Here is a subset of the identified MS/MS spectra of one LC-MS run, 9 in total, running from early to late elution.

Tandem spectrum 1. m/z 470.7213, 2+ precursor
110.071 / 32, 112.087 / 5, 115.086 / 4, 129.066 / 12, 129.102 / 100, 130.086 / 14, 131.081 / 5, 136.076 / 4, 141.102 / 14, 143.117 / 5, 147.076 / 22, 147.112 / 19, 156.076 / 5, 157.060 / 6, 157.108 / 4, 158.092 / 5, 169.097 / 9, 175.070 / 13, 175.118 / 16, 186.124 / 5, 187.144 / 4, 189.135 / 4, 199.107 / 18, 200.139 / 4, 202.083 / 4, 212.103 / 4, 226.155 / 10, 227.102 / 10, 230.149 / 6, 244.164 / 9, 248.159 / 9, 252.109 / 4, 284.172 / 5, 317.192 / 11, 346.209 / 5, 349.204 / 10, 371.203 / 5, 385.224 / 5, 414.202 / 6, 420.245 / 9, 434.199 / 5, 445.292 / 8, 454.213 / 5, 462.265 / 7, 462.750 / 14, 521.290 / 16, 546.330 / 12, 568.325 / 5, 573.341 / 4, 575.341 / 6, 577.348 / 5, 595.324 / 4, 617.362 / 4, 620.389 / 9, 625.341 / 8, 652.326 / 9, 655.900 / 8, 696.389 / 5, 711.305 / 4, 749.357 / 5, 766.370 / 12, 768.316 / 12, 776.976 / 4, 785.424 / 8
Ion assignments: 129.102 [y1-H2O] | 130.086 [y1-NH3] | 147.076 [a2] | 147.112 [y1] | 157.060 [b2-H2O] | 175.070 [b2] | 230.149 [y2-H2O] | 248.159 [y2] | 349.204 [y3] | 420.245 [y4] | 521.290 [y5] | 652.326 [y6] | 766.370 [y7]
Ranked matches:
1. SSNMTATTK (very strong)
Modifications: none | Calculated mass: 939.4331 Da | Stretches of unproven order: none

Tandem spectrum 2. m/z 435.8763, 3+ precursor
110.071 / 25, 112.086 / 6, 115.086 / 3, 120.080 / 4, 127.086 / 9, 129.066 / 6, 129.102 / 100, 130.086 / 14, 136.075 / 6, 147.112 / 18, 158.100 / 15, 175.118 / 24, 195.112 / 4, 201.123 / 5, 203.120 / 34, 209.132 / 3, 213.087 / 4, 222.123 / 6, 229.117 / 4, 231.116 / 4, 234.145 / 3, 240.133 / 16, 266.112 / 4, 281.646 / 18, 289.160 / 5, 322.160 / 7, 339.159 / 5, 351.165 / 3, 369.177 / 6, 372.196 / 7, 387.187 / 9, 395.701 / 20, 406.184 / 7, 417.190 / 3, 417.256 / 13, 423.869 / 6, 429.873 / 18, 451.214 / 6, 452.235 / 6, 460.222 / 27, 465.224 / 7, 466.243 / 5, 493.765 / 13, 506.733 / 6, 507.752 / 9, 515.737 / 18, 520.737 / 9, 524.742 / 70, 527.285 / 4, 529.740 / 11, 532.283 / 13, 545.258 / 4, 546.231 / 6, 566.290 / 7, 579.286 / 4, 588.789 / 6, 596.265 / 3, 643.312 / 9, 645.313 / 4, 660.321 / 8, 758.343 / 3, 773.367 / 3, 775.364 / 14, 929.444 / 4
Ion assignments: 112.086 [immonium R-NH3] | 175.118 [y1] | 240.133 [b2-H2O] | 281.646 [y4++] | 339.159 [y5++] | 369.177 [b3-H2O] | 387.187 [b3] | 395.701 [y6++] | 406.184 [y3] | 429.873 [parent-H2O+++] | 451.214 [y7-H2O++] | 460.222 [y7++] | 515.737 [y8-H2O++] | 524.742 [y8++] | 545.258 [y4-NH3] | 588.789 [y9++] | 773.367 [y6-NH3]
Ranked matches:
1. EKEELDRGC[+71.0371]R (strong)

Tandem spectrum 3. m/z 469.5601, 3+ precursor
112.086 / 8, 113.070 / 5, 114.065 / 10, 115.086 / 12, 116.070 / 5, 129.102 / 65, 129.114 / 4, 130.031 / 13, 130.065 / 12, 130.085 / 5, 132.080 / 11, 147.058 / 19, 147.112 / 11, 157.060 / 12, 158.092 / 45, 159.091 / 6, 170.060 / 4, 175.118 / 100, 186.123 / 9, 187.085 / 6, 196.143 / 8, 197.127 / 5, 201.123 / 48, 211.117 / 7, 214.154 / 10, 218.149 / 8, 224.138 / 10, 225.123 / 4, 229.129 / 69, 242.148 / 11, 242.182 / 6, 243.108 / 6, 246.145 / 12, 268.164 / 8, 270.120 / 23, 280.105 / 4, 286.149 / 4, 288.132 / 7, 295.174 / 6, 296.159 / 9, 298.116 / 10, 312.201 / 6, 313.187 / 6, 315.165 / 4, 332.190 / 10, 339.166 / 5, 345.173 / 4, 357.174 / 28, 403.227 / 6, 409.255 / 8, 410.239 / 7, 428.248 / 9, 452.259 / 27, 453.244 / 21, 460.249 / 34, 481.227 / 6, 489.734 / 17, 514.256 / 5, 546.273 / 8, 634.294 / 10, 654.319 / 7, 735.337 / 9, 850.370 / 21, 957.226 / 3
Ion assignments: 129.102 [y1-H2O] | 130.085 [y1-NH3] | 147.112 [y1] | 159.091 [immonium W] | 201.123 [y2-NH3] | 218.149 [y2] | 243.108 [int(GAN)] | 288.132 [a2] | 298.116 [b2-H2O] | 315.165 [y3-NH3] | 332.190 [y3] | 345.173 [int(KDT)] | 403.227 [y4] | 460.249 [y5] | 489.734 [y9++] | 546.273 [y10++] | 634.294 [y6] | 654.319 [b5-H2O] | 735.337 [y7] | 850.370 [y8]
Ranked matches:
1. EWLKDTC[+71.0371]GANAK (strong)

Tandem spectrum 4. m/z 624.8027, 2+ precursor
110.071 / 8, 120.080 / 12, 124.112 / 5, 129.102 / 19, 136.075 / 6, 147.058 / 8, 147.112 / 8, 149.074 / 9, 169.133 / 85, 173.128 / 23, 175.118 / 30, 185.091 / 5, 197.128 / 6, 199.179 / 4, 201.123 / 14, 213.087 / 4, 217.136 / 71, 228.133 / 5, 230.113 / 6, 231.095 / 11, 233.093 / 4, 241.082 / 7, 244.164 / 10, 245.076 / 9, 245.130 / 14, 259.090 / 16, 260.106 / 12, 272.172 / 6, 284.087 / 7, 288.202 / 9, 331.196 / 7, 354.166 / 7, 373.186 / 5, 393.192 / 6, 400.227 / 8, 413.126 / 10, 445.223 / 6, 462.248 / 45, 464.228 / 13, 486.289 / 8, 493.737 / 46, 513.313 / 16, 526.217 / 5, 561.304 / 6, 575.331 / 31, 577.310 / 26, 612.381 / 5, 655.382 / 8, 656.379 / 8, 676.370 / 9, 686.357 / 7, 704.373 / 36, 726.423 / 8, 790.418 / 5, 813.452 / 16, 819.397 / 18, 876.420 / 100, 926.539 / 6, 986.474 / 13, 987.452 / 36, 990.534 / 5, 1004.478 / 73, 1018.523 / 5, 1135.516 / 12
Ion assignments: 175.118 [y1] | 217.136 [a2] | 245.076 [int(DE)] | 245.130 [b2] | 260.106 [int(MQ)] | 288.202 [y2] | 373.186 [b3] | 445.223 [y3-NH3] | 462.248 [y3] | 493.737 [y8-H2O++] | 575.331 [y4] | 686.357 [y5-H2O] | 704.373 [y5] | 819.397 [y6] | 876.420 [y7] | 986.474 [y8-H2O] | 987.452 [y8-NH3] | 1004.478 [y8] | 1135.516 [y9]
Ranked matches:
1. LMQGDEIC[+71.0371]LR (strong)
Likely also present: EELSNVLAAM[Oxidation]R [z=2] - 259.090 [b2] | 393.192 [y3] | 464.228 [y4] | 577.310 [y5] | 790.418 [y7] | 990.534 [y9]

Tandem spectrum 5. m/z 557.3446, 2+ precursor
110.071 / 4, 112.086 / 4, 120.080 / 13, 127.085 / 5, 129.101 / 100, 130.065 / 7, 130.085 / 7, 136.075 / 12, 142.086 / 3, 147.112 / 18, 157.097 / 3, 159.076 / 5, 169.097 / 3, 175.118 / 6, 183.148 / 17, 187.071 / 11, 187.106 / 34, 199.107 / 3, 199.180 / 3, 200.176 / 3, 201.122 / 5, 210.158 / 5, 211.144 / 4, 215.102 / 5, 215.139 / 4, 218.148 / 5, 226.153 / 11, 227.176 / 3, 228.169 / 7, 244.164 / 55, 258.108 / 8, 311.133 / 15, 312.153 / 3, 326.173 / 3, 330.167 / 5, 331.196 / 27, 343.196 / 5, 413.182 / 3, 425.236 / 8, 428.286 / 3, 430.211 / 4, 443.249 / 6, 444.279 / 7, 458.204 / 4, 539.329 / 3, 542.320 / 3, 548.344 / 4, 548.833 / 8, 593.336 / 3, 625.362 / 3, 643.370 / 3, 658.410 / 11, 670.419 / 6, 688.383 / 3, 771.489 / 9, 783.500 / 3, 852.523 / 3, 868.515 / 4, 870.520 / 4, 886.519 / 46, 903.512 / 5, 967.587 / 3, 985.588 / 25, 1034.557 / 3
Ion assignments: 129.101 [y1-H2O] | 130.085 [y1-NH3] | 147.112 [y1] | 187.106 [int(VD-CO)] | 199.180 [int(LL-CO)] | 200.176 [a2] | 201.122 [int(LS)] | 210.158 [b2-H2O] | 211.144 [b2-NH3] | 215.102 [int(VD)] | 215.139 [int(LT)] | 226.153 [y2-H2O] | 227.176 [int(LL)] | 228.169 [b2] | 244.164 [y2] | 326.173 [b3-NH3] | 331.196 [y3] | 343.196 [b3] | 443.249 [int(DLTL)] | 444.279 [y4] | 548.344 [parent-H2O++] | 548.833 [parent-NH3++] | 658.410 [y6] | 771.489 [y7] | 783.500 [b7] | 868.515 [y8-H2O] | 870.520 [b8] | 886.519 [y8] | 985.588 [y9]
Ranked matches:
1. KVDLTLLSPK (very strong)
Modifications: none | Calculated mass: 1112.6805 Da | Stretches of unproven order: T5-L6

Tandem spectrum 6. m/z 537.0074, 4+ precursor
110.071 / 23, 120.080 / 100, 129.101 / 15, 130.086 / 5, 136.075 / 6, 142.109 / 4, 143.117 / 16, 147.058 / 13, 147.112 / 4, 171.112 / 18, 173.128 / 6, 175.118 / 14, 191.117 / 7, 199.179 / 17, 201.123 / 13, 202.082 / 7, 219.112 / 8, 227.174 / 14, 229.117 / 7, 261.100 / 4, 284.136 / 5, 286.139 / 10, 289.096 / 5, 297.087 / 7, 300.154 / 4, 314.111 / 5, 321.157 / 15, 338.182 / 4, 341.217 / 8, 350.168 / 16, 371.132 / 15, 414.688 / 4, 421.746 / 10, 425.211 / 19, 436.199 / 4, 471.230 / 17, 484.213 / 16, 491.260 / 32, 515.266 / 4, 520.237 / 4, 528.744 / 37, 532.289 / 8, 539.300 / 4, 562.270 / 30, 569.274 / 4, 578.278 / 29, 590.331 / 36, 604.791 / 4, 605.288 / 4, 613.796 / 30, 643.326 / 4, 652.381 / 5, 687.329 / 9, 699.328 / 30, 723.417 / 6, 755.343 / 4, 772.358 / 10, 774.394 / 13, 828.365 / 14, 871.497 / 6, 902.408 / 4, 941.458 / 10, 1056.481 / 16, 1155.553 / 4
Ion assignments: 110.071 [immonium H] | 120.080 [immonium F] | 136.075 [immonium Y] | 143.117 [int(AV-CO)] | 171.112 [int(AV)] | 175.118 [y1] | 191.117 [int(FA-CO)] | 199.179 [a2] | 201.123 [int(DL-CO)] | 219.112 [int(FA)] | 227.174 [b2] | 229.117 [int(DL)] | 261.100 [int(NC[+71.0371]-CO)] | 286.139 [int(AVD)] | 289.096 [int(NC[+71.0371])] | 321.157 [y2-NH3] | 338.182 [y2] | 341.217 [b3] | 350.168 [y5++] | 414.688 [y6++] | 425.211 [y3] | 471.230 [y7++] | 515.266 [b4] | 528.744 [y8++] | 562.270 [y4] | 569.274 [y9-H2O++] | 578.278 [y9++] | 604.791 [y10-H2O++] | 605.288 [y10-NH3++] | 613.796 [y10++] | 643.326 [b5] | 687.329 [y11++] | 699.328 [y5] | 755.343 [b6-NH3] | 772.358 [b6] | 828.365 [y6] | 902.408 [b7-NH3] | 941.458 [y7] | 1056.481 [y8] | 1155.553 [y9]
Ranked matches:
1. LLNC[+71.0371]QEFAVDLEHHSYR (strong)

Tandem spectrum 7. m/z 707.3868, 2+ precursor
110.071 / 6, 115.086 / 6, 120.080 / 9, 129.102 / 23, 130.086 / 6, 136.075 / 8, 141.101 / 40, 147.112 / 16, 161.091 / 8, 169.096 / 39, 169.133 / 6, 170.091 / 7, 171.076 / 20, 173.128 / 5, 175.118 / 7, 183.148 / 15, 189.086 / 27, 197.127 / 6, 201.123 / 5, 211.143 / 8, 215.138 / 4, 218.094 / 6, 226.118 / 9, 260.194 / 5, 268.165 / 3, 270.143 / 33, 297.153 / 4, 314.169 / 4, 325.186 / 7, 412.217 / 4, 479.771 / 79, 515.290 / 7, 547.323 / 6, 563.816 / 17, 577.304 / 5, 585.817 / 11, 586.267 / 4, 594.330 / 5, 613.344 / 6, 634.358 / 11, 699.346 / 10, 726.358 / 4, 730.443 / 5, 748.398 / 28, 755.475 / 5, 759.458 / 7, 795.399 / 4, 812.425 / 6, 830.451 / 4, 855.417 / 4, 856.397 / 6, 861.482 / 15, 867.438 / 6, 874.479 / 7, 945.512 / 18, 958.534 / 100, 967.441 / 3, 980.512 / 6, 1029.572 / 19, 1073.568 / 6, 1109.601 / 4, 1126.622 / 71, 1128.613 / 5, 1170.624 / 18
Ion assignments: 129.102 [y1-H2O] | 130.086 [y1-NH3] | 141.101 [int(PA-CO)] | 147.112 [y1] | 161.091 [a2] | 169.096 [int(PA)] | 169.133 [int(VP-CO)] | 171.076 [b2-H2O] | 183.148 [int(PL-CO)] | 189.086 [b2] | 197.127 [int(VP)] | 211.143 [int(PL)] | 260.194 [y2] | 268.165 [int(VPA)] | 270.143 [b3-H2O] | 325.186 [int(PLN)] | 412.217 [int(PLNS)] | 479.771 [y8++] | 515.290 [y9++] | 547.323 [y4] | 563.816 [y10++] | 613.344 [y11++] | 634.358 [y5] | 699.346 [int(PLNSC[+71.0371]L)] | 748.398 [y6] | 861.482 [y7] | 958.534 [y8] | 1029.572 [y9] | 1109.601 [y10-NH3] | 1126.622 [y10]
Ranked matches:
1. TSVPAPLNSC[+71.0371]LLK (strong)
Likely also present: NMPQADAMVLVAR [z=2] - 175.118 [y1] | 874.479 [y8] | 945.512 [y9] | 1073.568 [y10] | 1170.624 [y11]

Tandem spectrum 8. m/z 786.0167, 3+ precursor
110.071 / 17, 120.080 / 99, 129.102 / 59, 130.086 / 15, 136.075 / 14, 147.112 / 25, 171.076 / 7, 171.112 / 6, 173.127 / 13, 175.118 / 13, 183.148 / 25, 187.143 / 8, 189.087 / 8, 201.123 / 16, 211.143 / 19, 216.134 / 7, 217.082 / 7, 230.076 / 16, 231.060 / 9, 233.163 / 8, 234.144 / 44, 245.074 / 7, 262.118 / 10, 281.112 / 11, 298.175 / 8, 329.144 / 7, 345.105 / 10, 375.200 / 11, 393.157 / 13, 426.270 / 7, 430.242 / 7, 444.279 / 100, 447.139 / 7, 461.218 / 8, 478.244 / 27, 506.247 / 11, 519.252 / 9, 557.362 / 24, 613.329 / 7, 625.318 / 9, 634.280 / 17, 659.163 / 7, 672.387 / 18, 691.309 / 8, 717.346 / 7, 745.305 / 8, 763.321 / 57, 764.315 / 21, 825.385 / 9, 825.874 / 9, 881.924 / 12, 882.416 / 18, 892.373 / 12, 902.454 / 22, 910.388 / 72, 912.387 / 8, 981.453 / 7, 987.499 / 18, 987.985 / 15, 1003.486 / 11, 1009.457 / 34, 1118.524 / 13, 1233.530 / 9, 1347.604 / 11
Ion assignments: 120.080 [immonium F] | 129.102 [y1-H2O] | 130.086 [y1-NH3] | 147.112 [y1] | 173.127 [int(IS-CO)] | 183.148 [int(LP-CO)] | 189.087 [int(DT-CO)] | 201.123 [int(IS)] | 211.143 [int(LP)] | 216.134 [y2-H2O] | 217.082 [int(DT)] | 230.076 [int(ND)] | 231.060 [int(DD)] | 234.144 [y2] | 245.074 [int(DE)] | 298.175 [int(PIS)] | 329.144 [int(VND)] | 345.105 [int(NDD)] | 426.270 [y4-H2O] | 444.279 [y4] | 519.252 [b5] | 557.362 [y5] | 634.280 [b6] | 672.387 [y6] | 745.305 [b7-H2O] | 763.321 [b7] | 892.373 [b8-H2O] | 910.388 [b8] | 1003.486 [y9] | 1009.457 [b9] | 1118.524 [y10] | 1233.530 [y11]
Ranked matches:
1. KGGEFDEFVNDDTDDDLPISK (very strong)
Modifications: none | Calculated mass: 2355.0390 Da | Stretches of unproven order: K1-F5, T13-D15, P18-I19

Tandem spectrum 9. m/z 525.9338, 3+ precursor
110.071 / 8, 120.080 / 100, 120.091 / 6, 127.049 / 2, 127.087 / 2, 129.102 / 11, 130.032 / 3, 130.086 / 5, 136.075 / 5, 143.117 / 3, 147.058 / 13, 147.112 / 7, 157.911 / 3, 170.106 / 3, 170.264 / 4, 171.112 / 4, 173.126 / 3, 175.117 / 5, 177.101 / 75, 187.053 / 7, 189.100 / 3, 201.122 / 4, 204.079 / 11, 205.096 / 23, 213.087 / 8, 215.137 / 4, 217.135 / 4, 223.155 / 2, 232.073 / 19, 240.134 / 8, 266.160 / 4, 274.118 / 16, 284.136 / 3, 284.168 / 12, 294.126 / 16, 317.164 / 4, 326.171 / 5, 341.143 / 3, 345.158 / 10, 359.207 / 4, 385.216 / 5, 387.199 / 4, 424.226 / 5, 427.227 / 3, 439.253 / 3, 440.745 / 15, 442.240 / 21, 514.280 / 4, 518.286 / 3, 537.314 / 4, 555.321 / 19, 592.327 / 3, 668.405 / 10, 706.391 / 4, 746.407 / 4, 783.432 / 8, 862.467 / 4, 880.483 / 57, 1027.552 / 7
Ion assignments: 110.071 [immonium H] | 120.080 [immonium F] | 129.102 [y1-H2O] | 130.086 [y1-NH3] | 143.117 [int(LG-CO)] | 147.112 [y1] | 171.112 [int(LG)] | 177.101 [a2] | 204.079 [int(GC[+71.0371]-CO)] | 205.096 [b2] | 213.087 [int(PD)] | 232.073 [int(GC[+71.0371])] | 266.160 [y2-H2O] | 284.168 [y2] | 326.171 [int(PDI)] | 345.158 [int(LGC[+71.0371])] | 385.216 [y3] | 424.226 [y4-H2O] | 439.253 [int(PDII)] | 440.745 [y8++] | 442.240 [y4] | 514.280 [y9++] | 537.314 [y5-H2O] | 555.321 [y5] | 668.405 [y6] | 783.432 [y7] | 862.467 [y8-H2O] | 880.483 [y8] | 1027.552 [y9]
Ranked matches:
1. GFLGC[+71.0371]FPDIIGTHK (strong)

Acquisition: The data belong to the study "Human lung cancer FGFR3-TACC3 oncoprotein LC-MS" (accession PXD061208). The specimen is from Homo sapiens. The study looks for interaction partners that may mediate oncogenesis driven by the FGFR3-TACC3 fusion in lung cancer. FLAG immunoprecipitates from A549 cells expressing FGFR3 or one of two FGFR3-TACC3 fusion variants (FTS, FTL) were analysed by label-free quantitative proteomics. Experimental condition: strain: A549; material: cell lysate immunoprecipitate; extract: anti-FLAG immunoprecipitation. Digestion protease: trypsin. Fragmentation: HCD; instrument: Orbitrap Exploris 480.